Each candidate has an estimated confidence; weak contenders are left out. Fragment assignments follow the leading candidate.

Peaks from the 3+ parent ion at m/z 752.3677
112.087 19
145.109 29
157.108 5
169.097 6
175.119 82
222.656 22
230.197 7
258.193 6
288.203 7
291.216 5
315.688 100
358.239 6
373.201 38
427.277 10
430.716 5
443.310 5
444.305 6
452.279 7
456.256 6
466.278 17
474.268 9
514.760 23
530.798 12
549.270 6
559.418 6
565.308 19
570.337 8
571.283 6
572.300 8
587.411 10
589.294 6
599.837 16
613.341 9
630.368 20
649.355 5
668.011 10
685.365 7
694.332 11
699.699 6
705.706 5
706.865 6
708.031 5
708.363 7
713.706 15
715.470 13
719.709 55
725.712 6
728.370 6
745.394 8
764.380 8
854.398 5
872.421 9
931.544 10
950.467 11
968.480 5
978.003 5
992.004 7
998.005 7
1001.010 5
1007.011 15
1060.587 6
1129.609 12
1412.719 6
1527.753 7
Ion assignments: 315.688 = y5 2+ | 175.119 = y1 | 719.709 = p-H3PO4 3+ | 373.201 = y6 2+ | 145.109 = whole tag | 514.760 = y9 2+ | 222.656 = y3 2+ | 630.368 = y5 | 112.087 = imm. R-NH3 | 565.308 = b8-H3PO4 2+ | 466.278 = b6 2+ | 715.470 = b4 | 1129.609 = b8-H3PO4 | 530.798 = b7 2+ | 950.467 = y16-H3PO4 2+ | 427.277 = y3-NH3 | 587.411 = b3 | 931.544 = b6 | 613.341 = y5-NH3 | 745.394 = y6 | 764.380 = b12-H3PO4 2+ | 992.004 = b16-H3PO4 2+ | 230.197 = a1 | 1527.753 = b12-H3PO4 | 1060.587 = b7 | 444.305 = y3 | 169.097 = int PA | 728.370 = y6-NH3 | 706.865 = b11-H3PO4 2+ | 358.239 = b4 2+ | 456.256 = int GELR | 549.270 = y10-H3PO4 2+ | 1412.719 = b11-H3PO4 | 258.193 = b1 | 559.418 = a3 | 157.108 = y1-H2O | 430.716 = y7 2+ | 649.355 = b10-H3PO4 2+
Proposed peptide: (itraq4)-IGK(itraq4)QSEES(ph)PADDGELRR
How sure: almost certain, 99%
Modifications: an iTRAQ 4-plex tag on the N-terminus, an iTRAQ 4-plex tag on K3 and phosphorylation on S8
Molecular formula: C84[13C]6H152N27[15N]2O36P
Calculated monoisotopic mass: 2254.0834 Da
Precursor mass error: -1.0 ppm
Intensity explained: 76%
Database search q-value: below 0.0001
Organism: Mus musculus
Neutral mass: 2254.081 Da
Residues whose order the peaks leave open: G2-K3, S5-E6, P9-A10, G13-E14, L15-R16

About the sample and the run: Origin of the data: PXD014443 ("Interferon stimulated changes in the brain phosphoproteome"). The sample comes from Mus musculus. The peptides come from proteins digested with trypsin. For these measurements the instrument was Q Exactive.